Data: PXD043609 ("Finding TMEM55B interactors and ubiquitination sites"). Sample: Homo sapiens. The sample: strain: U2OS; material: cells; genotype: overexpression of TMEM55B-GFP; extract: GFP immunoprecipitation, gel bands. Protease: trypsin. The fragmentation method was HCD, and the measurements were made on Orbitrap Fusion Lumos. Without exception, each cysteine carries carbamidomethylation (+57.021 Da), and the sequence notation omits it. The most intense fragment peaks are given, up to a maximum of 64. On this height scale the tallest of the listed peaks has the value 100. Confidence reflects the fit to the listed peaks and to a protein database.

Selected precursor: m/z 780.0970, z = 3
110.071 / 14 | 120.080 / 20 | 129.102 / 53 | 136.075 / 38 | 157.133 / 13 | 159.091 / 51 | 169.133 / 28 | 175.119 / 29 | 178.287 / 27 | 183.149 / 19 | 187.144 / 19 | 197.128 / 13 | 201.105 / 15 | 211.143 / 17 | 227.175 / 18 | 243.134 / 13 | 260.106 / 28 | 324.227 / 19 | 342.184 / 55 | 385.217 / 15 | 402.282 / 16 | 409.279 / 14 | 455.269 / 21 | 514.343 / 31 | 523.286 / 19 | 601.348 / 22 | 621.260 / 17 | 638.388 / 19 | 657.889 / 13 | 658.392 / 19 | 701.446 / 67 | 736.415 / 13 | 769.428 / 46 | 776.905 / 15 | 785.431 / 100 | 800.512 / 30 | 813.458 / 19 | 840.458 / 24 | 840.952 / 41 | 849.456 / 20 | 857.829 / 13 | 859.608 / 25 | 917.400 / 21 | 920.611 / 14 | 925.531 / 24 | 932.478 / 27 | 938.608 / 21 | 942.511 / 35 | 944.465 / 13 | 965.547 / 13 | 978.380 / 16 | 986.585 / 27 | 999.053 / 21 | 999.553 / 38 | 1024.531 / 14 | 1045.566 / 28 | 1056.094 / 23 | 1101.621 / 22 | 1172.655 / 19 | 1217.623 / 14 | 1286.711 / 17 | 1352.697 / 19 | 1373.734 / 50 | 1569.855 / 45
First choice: MPLLSVQPVSNADWVWLVKR - almost certain, 99%
Modified residues: none; Theoretical neutral mass: 2337.2667 Da; Intensity explained: 59%; Cleavages seen: 14 of 19; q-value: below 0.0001; Protein's organism: Homo sapiens; Neutral mass: 2337.269 Da; Order not shown by the fragments: P2-L3, S5-V6, P8-V9, W16-L17, V18-K19
Fragment annotation: [(159.091, "imm(W)"), (169.133, "int(PV-CO)"), (175.119, "y1"), (183.149, "int(PL-CO)"), (197.128, "int(PV)"), (201.105, "a2"), (211.143, "int(PL)"), (227.175, "int(LL)"), (324.227, "int(PLL)"), (342.184, "b3"), (402.282, "y3"), (455.269, "b4"), (638.388, "int(PLLSVQ)"), (701.446, "y5"), (736.415, "y19^3"), (769.428, "b7"), (785.431, "y13^2"), (800.512, "y6"), (840.458, "y14-H2O^2"), (840.952, "y14-NH3^2"), (849.456, "y14^2"), (942.511, "y16^2"), (965.547, "b9"), (986.585, "y7"), (999.053, "y17^2"), (999.553, "y17^2+i"), (1101.621, "y8"), (1172.655, "y9"), (1286.711, "y10"), (1352.697, "b13"), (1373.734, "y11"), (1569.855, "y13")]